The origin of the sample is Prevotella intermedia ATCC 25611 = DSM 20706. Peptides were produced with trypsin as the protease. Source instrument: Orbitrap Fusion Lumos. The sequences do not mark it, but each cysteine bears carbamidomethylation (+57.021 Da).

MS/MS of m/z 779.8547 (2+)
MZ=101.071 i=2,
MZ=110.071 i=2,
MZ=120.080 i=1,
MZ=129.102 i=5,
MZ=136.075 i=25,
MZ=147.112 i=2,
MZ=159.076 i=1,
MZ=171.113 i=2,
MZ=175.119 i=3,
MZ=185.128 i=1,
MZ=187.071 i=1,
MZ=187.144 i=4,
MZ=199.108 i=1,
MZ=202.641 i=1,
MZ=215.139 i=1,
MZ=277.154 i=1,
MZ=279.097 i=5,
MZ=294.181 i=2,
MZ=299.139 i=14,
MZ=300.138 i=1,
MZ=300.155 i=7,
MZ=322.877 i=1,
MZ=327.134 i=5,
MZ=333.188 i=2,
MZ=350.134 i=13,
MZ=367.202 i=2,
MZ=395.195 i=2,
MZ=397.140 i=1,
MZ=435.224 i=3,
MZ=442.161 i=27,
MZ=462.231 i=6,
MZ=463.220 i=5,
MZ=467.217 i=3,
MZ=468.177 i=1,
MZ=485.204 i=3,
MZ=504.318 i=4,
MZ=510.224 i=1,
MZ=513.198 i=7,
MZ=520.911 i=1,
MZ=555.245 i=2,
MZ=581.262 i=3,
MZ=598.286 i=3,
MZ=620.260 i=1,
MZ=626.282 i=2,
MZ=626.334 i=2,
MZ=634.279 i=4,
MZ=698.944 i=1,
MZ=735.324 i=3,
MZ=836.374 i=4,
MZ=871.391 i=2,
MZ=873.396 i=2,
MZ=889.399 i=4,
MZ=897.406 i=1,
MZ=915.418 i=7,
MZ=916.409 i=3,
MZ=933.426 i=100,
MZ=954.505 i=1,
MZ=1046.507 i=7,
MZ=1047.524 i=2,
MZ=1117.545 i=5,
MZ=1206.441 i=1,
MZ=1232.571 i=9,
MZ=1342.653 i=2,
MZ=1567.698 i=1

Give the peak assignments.
  175.12 y1
  333.19 y3
  462.23 y4
  634.28 y6
  735.32 y7
  836.37 y8
  933.43 y9
  467.22 y9^2
  1046.51 y10
  1117.55 y11
  1232.57 y12
  327.13 b2
  442.16 b3
  513.20 b4
  626.28 b5
  915.42 y9-H2O
  916.41 y9-NH3
  299.14 a2
  485.20 a4
  598.29 a5
  159.08 int TG
  171.11 int PT-CO
  185.13 int AL
  187.07 int DA
  199.11 int PT
  279.10 int YD
  300.16 int DAL
  350.13 int YDA
  463.22 int YDAL
  136.08 Y immonium

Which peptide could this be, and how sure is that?
YYDALPTTGDETGR (confident)

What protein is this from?
Fumarate hydratase class I (CTM58_01140, A0A2M8TSB0), residues 251 to 264; the same sequence is also encoded elsewhere (other genes: 12).

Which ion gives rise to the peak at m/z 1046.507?
The peak at m/z 1046.507 comes from y10, that is, the last 10 residues (LPTTGDETGR), charge 1+.